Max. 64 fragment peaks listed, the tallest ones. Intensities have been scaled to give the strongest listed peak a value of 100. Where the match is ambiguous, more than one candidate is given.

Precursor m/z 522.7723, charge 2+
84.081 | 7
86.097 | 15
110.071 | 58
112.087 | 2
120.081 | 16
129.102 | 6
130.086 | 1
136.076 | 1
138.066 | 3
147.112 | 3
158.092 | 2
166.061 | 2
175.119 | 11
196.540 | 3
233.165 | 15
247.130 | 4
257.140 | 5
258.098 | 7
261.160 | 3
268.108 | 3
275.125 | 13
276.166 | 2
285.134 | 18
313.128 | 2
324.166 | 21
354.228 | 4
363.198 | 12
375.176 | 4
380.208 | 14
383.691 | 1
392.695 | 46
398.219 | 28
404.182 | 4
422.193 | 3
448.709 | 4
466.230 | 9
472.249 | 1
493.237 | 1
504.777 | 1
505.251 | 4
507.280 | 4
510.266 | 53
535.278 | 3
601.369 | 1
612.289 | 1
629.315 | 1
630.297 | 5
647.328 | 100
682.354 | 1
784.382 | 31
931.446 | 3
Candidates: {"LFHHFSTR": "99%"}
Modified residues: none
Chemical formula: C49H69N15O11
Theoretical neutral mass: 1043.5301 Da
Precursor mass error: -0.0 ppm
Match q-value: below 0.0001
Protein match: Uncharacterized protein (SMACR_05055, A0A8S8ZWZ1)
Position in protein: 121-128
Species: Sordaria macrospora
Neutral mass: 1043.530 Da
Explained peaks: 86.097 -> immonium L/I, 110.071 -> immonium H, 112.087 -> immonium R-NH3, 120.081 -> immonium F, 158.092 -> y1-NH3+, 175.119 -> y1+, 233.165 -> a2+, 247.130 -> int HH-CO, 257.140 -> int FH-CO, 261.160 -> b2+, 275.125 -> int HH, 276.166 -> y2+, 285.134 -> int FH, 324.166 -> y5++, 363.198 -> y3+, 380.208 -> b3-H2O+, 383.691 -> y6-H2O++, 392.695 -> y6++, 398.219 -> b3+, 422.193 -> int FHH, 466.230 -> y7++, 493.237 -> y4-NH3+, 507.280 -> a4+, 510.266 -> y4+, 535.278 -> b4+, 629.315 -> y5-H2O+, 630.297 -> y5-NH3+, 647.328 -> y5+, 784.382 -> y6+, 931.446 -> y7+

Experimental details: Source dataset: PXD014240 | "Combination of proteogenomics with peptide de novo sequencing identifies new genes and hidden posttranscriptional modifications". The sample material stems from Sordaria macrospora. The sample: strain: R19027 (wild type); genotype: wild type; genome: PRJNA391581; material: mycelium; time: 7 days; medium: BMM liquid medium; method: trypsin digestion, pH 8. Protein cleavage by trypsin.